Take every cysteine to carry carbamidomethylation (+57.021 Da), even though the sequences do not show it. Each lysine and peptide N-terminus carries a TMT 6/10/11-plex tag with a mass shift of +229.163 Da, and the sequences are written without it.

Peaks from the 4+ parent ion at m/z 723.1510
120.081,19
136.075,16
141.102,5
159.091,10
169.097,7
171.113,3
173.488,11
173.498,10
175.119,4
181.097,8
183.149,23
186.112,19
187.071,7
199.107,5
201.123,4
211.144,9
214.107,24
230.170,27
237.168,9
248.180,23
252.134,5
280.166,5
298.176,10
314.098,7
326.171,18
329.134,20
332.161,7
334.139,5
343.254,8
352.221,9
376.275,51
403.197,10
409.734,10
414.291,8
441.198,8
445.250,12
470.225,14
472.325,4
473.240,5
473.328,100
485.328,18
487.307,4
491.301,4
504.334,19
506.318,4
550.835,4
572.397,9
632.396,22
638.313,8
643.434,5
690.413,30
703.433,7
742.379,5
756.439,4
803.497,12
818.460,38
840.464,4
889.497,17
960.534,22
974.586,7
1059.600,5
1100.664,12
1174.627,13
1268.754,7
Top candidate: IAAFADAAVDPIDFPTAPAYAVPK (0.99)
Modifications: only the fixed ones
Elemental formula: C131[13C]8H211N27[15N]2O37
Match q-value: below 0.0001
Organism: Sus scrofa
Fragment matches:
120.081,19 "F immonium"
136.075,16 "Y immonium"
141.102,5 "AP-CO internal"
159.091,10 "unknown"
169.097,7 "AP internal"
171.113,3 "AV internal"
173.488,11 "unknown"
173.498,10 "unknown"
175.119,4 "unknown"
181.097,8 "PT-H2O internal"
183.149,23 "PI-CO internal"
186.112,19 "unknown"
187.071,7 "AD internal"
199.107,5 "PT internal"
201.123,4 "unknown"
211.144,9 "PI internal"
214.107,24 "unknown"
230.170,27 "whole tag"
237.168,9 "y_2(2+)"
248.180,23 "unknown"
252.134,5 "unknown"
280.166,5 "unknown"
298.176,10 "unknown"
314.098,7 "unknown"
326.171,18 "DPI internal"
329.134,20 "unknown"
332.161,7 "PAY internal"
334.139,5 "FAD internal"
343.254,8 "b_1"
352.221,9 "unknown"
376.275,51 "y_1"
403.197,10 "APAY internal"
409.734,10 "unknown"
414.291,8 "b_2"
441.198,8 "DPID internal"
445.250,12 "unknown"
470.225,14 "unknown"
472.325,4 "unknown"
473.240,5 "PIDF internal"
473.328,100 "y_2"
485.328,18 "b_3"
487.307,4 "unknown"
491.301,4 "unknown"
504.334,19 "unknown"
506.318,4 "unknown"
550.835,4 "unknown"
572.397,9 "y_3"
632.396,22 "b_4"
638.313,8 "unknown"
643.434,5 "y_4"
690.413,30 "unknown"
703.433,7 "b_5"
742.379,5 "unknown"
756.439,4 "unknown"
803.497,12 "unknown"
818.460,38 "b_6"
840.464,4 "unknown"
889.497,17 "b_7"
960.534,22 "b_8"
974.586,7 "y_7"
1059.600,5 "b_9"
1100.664,12 "unknown"
1174.627,13 "b_10"
1268.754,7 "unknown"

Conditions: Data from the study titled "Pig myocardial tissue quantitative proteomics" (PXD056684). Taxonomy: Sus scrofa domesticus. Conditions of this sample: strain: Large White; material: myocardial tissue. The peptides come from proteins digested with trypsin. Run on Orbitrap Fusion, fragmented with HCD.